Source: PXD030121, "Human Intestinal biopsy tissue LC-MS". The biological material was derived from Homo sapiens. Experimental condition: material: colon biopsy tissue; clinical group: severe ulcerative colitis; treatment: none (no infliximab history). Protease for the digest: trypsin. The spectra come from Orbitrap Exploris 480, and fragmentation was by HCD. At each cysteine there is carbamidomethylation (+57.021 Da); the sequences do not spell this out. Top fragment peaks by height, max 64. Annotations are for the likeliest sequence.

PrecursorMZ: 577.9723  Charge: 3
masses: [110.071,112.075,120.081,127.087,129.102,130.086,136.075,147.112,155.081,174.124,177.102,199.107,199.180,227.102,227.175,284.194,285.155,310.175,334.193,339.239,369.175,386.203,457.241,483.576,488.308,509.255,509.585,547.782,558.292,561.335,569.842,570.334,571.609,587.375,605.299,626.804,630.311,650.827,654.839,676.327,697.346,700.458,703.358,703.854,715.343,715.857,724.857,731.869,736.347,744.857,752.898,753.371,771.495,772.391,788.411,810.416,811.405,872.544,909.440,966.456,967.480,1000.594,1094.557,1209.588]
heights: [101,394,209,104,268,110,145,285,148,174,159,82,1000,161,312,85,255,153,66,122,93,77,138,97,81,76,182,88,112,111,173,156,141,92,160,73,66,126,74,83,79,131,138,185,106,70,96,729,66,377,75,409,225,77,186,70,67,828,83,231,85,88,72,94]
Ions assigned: none
Assignment: unassigned